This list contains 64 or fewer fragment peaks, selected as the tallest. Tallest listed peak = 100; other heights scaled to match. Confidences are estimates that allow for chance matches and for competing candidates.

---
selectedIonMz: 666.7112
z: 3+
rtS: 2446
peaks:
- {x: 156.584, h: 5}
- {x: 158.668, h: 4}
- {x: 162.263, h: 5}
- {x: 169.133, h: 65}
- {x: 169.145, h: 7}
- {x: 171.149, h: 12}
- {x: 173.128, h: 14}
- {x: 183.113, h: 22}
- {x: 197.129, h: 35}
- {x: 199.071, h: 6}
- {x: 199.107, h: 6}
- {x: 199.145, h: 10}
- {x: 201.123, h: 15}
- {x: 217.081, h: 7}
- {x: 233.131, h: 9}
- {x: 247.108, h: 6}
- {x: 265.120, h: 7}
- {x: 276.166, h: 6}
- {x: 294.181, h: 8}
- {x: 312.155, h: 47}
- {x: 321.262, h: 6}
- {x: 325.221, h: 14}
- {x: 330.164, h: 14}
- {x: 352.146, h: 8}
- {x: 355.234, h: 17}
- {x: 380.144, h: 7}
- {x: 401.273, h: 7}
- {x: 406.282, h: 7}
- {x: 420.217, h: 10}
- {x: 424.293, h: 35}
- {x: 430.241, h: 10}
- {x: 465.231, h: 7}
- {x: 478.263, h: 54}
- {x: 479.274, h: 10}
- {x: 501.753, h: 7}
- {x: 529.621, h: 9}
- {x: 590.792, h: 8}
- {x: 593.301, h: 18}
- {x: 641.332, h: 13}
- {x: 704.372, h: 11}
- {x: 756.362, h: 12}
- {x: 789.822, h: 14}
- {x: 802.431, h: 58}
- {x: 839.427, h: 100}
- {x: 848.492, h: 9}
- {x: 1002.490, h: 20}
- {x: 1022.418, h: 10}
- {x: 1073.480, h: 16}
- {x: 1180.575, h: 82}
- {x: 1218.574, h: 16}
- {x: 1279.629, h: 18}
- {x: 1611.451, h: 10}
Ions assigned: {"y4": 430.241, "y5": 593.301, "y6": 756.362, "y10": 1180.575, "y10 2+": 590.792, "y11": 1279.629, "y12 2+": 704.372, "y14 2+": 802.431, "b2": 199.145, "a2": 171.149, "internal PVP": 294.181, "internal PVK": 325.221, "internal VPVK": 424.293}
Best candidate: VVPVPVKVPAQQYYSPAR - highly likely
Precursor error: +1.0 ppm; Cleavages seen: 8 of 17; Source protein: Cuticle protein 8-like (LOC103512186, A0A1S4EF94); Location: 140-157; Species: Diaphorina citri; Observed mass: 1997.112 Da; Residues the ladder does not order: P3-V4, P5-V6, P9-Q12, S15-R18

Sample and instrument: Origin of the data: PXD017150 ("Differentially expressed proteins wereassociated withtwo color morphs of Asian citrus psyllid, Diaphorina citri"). organism=Diaphorina citri. The proteins had been digested by trypsin. For these measurements the instrument was Q Exactive.